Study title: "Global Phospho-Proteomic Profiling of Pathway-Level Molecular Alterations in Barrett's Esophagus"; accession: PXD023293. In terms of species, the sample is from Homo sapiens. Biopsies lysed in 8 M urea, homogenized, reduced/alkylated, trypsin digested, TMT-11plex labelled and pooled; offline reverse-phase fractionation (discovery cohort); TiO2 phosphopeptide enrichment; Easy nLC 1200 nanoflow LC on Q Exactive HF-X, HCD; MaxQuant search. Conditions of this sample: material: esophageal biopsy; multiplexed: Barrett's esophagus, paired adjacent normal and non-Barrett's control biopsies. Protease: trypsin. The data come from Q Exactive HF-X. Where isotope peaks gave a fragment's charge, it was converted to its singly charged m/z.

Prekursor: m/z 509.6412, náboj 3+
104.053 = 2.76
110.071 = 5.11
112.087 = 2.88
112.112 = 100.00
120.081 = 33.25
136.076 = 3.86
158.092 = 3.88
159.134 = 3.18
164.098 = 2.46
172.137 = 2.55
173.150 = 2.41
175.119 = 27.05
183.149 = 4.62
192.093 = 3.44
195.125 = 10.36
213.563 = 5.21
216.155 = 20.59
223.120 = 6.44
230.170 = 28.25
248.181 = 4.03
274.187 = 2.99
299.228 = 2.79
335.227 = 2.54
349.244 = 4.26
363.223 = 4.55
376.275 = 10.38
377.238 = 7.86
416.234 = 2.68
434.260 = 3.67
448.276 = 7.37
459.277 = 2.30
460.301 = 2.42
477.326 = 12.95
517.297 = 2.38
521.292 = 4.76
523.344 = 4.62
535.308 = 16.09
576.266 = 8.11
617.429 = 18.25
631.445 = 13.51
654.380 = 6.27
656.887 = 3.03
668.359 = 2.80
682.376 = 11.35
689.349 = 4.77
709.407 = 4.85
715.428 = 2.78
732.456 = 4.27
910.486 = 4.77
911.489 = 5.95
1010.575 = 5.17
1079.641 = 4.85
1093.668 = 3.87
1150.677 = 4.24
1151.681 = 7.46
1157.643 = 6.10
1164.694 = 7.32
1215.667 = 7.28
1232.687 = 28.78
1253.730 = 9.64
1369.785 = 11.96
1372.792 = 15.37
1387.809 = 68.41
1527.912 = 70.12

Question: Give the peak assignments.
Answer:
Imm-F	120.081
tag ion	230.170
y1	175.119
y3	631.445
b7	1253.730
b1	377.238
b2	448.276
y7	1079.641
a1	349.244
y8	1150.677
y1-17	158.092
Imm-Y	136.076
y2	274.187
Imm-R-17	112.087
b4	668.359

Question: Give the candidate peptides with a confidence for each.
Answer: [TMT6plex]-FAGYIDK[TMT6plex]VR
Confidence: 0.99

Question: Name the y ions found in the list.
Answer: y1, y2, y3, y7 and y8.

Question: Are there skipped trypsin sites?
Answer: 1 altogether: after K7.

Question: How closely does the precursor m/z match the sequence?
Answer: The calculated m/z is 509.6414, so the error is -0.3 ppm.

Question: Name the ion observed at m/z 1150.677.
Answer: Peak m/z 1150.677 -> y8: the last 8 residues (AGYIDKVR), charge 1+.